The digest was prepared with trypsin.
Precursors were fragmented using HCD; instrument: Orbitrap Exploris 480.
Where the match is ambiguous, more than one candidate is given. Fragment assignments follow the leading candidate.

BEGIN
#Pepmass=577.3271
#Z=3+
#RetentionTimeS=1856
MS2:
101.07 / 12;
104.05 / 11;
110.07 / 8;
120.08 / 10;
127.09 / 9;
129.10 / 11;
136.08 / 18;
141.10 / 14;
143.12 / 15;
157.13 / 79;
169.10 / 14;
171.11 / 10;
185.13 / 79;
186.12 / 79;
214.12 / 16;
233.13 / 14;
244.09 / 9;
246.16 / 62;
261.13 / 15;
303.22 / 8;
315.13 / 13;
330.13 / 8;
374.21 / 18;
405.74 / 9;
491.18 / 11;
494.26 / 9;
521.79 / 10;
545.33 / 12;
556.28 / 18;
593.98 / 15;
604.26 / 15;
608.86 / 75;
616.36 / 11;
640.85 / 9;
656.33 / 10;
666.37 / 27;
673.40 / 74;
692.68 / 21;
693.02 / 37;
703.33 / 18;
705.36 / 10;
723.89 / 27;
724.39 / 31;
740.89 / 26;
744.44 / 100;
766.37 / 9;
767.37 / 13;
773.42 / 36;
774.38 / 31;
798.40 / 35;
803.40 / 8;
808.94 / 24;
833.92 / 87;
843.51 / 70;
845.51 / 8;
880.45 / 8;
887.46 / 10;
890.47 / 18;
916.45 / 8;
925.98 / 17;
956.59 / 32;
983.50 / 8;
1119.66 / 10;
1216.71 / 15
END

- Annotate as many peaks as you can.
  303.22 -> y2 +RK | 673.40 -> y6 | 744.44 -> y7 +A | 843.51 -> y8 +V | 956.59 -> y9 +L | 1119.66 -> y10 +Y | 1216.71 -> y11 +P | 608.86 -> y11^2+ | 666.37 -> y12^2+ +D | 723.89 -> y13^2+ +D | 773.42 -> y14^2+ +V | 808.94 -> y15^2+ +A | 185.13 -> b2 +LA | 774.38 -> b7 | 887.46 -> b8 +L | 129.10 -> y1-H2O | 157.13 -> a2 | 143.12 -> int. AV-CO | 171.11 -> int. AV | 233.13 -> int. PY-CO | 261.13 -> int. PY | 330.13 -> int. VDD | 374.21 -> int. PYL | 491.18 -> int. DDPY | 136.08 -> Y immonium | 724.39 -> y13^2+ isotope

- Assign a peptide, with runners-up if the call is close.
  LAVDDPYLVAGAIERK - high